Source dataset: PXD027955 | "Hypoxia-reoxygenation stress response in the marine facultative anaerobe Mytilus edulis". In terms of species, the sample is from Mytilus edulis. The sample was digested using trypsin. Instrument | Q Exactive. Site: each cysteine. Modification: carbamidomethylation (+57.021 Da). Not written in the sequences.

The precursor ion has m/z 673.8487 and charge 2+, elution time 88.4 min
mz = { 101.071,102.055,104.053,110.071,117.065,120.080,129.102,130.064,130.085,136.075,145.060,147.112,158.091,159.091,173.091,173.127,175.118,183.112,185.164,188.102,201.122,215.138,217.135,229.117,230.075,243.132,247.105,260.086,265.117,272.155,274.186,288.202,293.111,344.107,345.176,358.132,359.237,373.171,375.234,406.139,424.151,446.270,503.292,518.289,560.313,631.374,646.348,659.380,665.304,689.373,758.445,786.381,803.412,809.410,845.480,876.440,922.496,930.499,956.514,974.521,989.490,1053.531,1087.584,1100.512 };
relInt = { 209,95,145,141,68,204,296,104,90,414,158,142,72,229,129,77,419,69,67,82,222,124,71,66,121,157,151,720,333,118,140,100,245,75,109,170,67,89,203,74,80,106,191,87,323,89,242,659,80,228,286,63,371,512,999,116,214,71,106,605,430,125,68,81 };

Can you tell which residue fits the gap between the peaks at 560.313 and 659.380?
Taking the difference yields 99.067, in agreement with valine (V), residue mass 99.068.

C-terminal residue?
Arginine, i.e. R.

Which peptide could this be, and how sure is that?
SGDLESVVNGTIR
Match confidence: confident, 99%

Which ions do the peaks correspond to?
y1 at 175.118, y2 at 288.202, y4 at 446.270, y5 at 560.313, y6 at 659.380, y7 at 758.445, y8 at 845.480, y9 at 974.521, b2 at 145.060, b3 at 260.086, b4 at 373.171, y1-NH3 at 158.091, y9-H2O at 956.514, a2 at 117.065, a4 at 345.176, E immonium at 102.055
Likely also present: NDQWNWQSIR [z=2] - b2 at 230.075, b3 at 358.132, y3 at 375.234, y4 at 503.292, y5 at 689.373, y6 at 803.412, y7 at 989.490